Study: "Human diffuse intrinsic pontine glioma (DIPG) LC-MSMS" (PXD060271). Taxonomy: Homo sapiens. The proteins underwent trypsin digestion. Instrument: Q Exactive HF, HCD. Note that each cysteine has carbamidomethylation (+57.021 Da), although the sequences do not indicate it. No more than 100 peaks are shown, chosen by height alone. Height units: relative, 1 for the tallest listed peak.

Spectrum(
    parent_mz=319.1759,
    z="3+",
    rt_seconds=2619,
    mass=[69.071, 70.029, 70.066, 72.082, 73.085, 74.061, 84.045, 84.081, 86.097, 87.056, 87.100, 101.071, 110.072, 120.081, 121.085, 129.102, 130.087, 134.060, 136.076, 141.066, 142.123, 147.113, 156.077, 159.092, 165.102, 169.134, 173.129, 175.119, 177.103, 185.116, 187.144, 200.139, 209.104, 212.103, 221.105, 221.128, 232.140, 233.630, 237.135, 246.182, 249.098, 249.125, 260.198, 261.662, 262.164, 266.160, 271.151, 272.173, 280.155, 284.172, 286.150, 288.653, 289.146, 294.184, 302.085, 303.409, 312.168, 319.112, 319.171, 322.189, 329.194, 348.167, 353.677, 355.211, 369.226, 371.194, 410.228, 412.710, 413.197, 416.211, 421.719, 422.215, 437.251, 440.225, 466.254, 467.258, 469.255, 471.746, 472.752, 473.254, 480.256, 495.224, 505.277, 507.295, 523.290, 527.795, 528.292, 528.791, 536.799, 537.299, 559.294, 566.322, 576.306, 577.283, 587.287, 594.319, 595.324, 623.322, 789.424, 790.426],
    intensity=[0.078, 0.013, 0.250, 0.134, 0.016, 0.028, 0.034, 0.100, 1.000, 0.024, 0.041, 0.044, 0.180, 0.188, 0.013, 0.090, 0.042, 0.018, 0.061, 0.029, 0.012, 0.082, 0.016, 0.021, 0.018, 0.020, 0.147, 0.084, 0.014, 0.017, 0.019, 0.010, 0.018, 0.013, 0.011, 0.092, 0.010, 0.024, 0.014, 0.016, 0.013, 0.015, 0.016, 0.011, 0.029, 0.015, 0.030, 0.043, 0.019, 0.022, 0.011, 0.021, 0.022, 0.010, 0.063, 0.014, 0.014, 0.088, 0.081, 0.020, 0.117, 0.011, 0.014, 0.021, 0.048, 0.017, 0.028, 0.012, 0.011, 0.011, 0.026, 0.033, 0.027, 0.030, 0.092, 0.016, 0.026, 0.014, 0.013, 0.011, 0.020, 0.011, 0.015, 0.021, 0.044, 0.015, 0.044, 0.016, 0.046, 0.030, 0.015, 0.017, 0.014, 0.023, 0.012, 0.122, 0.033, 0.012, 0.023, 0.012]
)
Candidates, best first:
  ITFQHPGR (secure)
Modifications: none
Chemical formula: C43H66N14O11
Theoretical neutral mass: 954.5035 Da
Error: +2.4 ppm
Matched intensity: 54%
Protein: Mediator of RNA polymerase II transcription subunit 1 (MED1, Q15648)
Protein positions: 396-403
Ion assignments: y1 (175.119); y2 (232.140); y3 (329.194); y3++ (165.102); y4 (466.254); y4++ (233.630); y5 (594.319); y6++ (371.194); y7++ (421.719); y3-NH3 (312.168); y5-NH3 (577.283); y5-NH3++ (289.146); y7-H2O++ (412.710); y7-NH3++ (413.197); a2 (187.144); internal TF-CO (221.128); internal TF (249.125); imm(P) (70.066); imm(T) (74.061); imm(Q-NH3) (84.045); imm(L/I) (86.097); imm(Q) (101.071); imm(H) (110.072); imm(F) (120.081); imm(L/I) 13C (87.100); imm(F) 13C (121.085); y4 13C (467.258); y5 13C (595.324)